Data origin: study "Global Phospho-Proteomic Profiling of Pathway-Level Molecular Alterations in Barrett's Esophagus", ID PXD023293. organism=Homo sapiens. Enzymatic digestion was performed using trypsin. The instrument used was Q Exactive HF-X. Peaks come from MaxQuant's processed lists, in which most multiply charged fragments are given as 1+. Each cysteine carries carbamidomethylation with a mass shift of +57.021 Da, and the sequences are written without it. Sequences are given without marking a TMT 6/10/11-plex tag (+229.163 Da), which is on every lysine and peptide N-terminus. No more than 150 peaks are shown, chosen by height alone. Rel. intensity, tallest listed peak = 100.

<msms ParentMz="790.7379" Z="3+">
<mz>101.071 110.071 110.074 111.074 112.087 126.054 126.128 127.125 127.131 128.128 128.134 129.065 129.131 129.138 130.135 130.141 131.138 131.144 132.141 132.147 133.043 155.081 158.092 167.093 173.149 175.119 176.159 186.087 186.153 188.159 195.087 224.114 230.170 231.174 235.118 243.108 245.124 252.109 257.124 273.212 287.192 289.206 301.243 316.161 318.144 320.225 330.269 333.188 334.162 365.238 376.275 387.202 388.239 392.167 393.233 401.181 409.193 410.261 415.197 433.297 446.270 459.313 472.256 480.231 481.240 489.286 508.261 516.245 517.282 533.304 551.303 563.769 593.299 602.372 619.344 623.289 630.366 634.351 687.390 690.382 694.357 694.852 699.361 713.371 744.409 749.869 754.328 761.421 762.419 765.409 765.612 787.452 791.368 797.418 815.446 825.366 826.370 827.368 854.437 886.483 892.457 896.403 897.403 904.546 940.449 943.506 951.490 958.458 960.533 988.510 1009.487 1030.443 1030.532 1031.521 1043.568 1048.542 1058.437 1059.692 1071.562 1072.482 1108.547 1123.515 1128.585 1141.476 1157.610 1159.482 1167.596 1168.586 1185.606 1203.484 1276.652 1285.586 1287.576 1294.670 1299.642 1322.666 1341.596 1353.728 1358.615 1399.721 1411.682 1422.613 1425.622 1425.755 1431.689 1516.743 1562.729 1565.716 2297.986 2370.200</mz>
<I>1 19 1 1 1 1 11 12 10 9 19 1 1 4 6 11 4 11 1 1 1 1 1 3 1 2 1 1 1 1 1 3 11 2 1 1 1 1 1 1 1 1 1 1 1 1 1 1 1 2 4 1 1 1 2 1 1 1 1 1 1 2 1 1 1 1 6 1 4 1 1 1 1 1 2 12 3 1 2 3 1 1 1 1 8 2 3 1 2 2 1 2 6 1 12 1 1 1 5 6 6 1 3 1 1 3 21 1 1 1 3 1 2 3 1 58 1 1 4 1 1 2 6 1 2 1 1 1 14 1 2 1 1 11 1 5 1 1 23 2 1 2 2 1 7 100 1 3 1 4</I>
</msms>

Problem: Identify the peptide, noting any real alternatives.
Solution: GTELGGAAGQGGHPPGYTSLASR
Probability correct: 99%
Also possible: nothing close

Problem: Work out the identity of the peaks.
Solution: 175.119 y1, 333.188 y3, 446.270 y4, 533.304 y5, 634.351 y6, 797.418 y7, 854.437 y8, 951.490 y9, 1048.542 y10, 593.299 y11^2, 1299.642 y13, 287.192 b1, 388.239 b2, 517.282 b3, 630.366 b4, 687.390 b5, 744.409 b6, 815.446 b7, 886.483 b8, 943.506 b9, 1071.562 b10, 1128.585 b11, 1185.606 b12, 1322.666 b13, 158.092 y1-17, 245.124 y2-17, 316.161 y3-17, 1030.532 y10-18, 1031.521 y10-17, 1167.596 b12-18, 1168.586 b12-17, 489.286 a3, 602.372 a4, 787.452 a7, 1043.568 a10, 1157.610 a12, 1294.670 a13, 2370.200 prec, 129.065 internal-GA, 155.081 internal-PG, 167.093 internal-GH-28, 186.087 internal-GQ, 195.087 internal-GH, 235.118 internal-HP, 243.108 internal-GQG, 252.109 internal-GGH, 257.124 internal-AGQ, 318.144 internal-PGY, 415.197 internal-PPGY, 516.245 internal-PPGYT, 101.071 immonium Q, 110.071 immonium H, 112.087 immonium R-17, 230.170 intact tag, 126.128 reporter, 127.125 reporter, 127.131 reporter, 128.128 reporter, 128.134 reporter, 129.131 reporter, 129.138 reporter, 130.135 reporter, 130.141 reporter, 131.138 reporter, 131.144 reporter, 111.074 immonium H isotope, 132.141 reporter isotope, 132.147 reporter isotope, 231.174 intact tag isotope

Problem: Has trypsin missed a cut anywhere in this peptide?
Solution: No missed cleavages.

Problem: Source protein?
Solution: EMILIN-1 (EMILIN1, Q9Y6C2), residues 384 to 406.

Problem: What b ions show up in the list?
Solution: b1, b2, b3, b4, b5, b6, b7, b8, b9, b10, b11, b12 and b13.